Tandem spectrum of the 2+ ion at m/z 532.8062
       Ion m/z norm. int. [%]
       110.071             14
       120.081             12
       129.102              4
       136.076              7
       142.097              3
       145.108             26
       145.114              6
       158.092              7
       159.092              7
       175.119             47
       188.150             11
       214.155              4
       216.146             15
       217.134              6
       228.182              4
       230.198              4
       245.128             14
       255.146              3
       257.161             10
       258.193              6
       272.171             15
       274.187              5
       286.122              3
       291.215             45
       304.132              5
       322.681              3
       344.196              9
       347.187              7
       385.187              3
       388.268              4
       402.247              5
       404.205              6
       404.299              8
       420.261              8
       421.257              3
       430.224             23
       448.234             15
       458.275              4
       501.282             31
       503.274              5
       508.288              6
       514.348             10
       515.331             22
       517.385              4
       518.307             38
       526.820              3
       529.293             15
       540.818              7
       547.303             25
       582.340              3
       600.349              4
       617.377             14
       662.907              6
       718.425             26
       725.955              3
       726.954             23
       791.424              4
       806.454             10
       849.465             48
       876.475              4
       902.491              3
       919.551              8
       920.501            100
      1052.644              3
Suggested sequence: [iTRAQ4plex]-AMTVPFVR - very strong
PTMs: an iTRAQ 4-plex tag on the N-terminus
Formula: C46[13C]3H81N12[15N]O11S
Error: +0.8 ppm
Cleavages seen: 7 of 7
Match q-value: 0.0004
Taxon: Mus musculus
Measured neutral mass: 1063.598 Da
Specificity: one end was not made by the enzyme
Residues the ladder does not order: none
Assigned peaks: 120.081 [F immonium], 145.108 [whole tag], 158.092 [y1-NH3], 175.119 [y1], 188.150 [a1], 216.146 [b1], 217.134 [PF-CO internal], 245.128 [PF internal], 257.161 [y2-NH3], 274.187 [y2], 344.196 [VPF internal], 347.187 [b2], 421.257 [y3], 430.224 [b3-H2O], 448.234 [b3], 501.282 [y4-NH3], 518.307 [y4], 529.293 [b4-H2O], 547.303 [b4], 600.349 [y5-NH3], 617.377 [y5], 718.425 [y6], 791.424 [b6], 849.465 [y7]

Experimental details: The sample comes from Mus musculus. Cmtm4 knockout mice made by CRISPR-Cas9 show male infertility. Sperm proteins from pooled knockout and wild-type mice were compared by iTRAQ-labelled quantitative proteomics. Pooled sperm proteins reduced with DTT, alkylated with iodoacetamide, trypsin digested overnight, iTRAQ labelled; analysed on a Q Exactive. Sample details: material: sperm; itraq mix: Cmtm4 knockout and wild type. Protein cleavage by trypsin. Instrument used: Q Exactive.